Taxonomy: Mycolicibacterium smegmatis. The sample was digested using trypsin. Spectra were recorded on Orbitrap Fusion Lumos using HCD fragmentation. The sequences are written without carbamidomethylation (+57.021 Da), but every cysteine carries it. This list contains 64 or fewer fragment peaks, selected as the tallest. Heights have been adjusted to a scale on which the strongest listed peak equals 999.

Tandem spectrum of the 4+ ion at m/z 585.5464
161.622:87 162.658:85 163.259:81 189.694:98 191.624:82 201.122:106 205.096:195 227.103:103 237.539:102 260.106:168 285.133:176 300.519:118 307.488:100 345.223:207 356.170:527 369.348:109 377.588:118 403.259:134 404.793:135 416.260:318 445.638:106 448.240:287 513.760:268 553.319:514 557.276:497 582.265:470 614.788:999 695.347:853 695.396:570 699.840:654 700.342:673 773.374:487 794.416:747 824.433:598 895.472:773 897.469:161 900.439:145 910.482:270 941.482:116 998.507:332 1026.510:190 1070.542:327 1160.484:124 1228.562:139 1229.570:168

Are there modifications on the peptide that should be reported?
Modifications to report: none.

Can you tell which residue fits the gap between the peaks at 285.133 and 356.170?
With a residue mass of 71.037, alanine (A) matches the gap of 71.037.

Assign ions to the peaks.
345.22 y3 +AVR
416.26 y4 +A
553.32 y5 +H
695.40 y7 +AA
824.43 y8 +E
895.47 y9 +A
448.24 y9++
1026.51 y10 +M
513.76 y10++
557.28 y11++ +S
1228.56 y12 +D
614.79 y12++
699.84 y14++ +GI
773.37 y15++ +F
285.13 b2 +FH
356.17 b3 +A
582.27 b5 +PE
695.35 b6 +I
794.42 b7 +V
941.48 b8 +F
998.51 b9 +G
205.10 internal FG
227.10 internal PE
700.34 y14++ iso1
1229.57 y12 iso1

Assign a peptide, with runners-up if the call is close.
FHAPEIVFGIDSMAEAAHAAVR
Posterior probability: 99%
Competing matches: nothing close

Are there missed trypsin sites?
None were missed.

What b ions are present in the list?
b2, b3, b5, b6, b7, b8 and b9.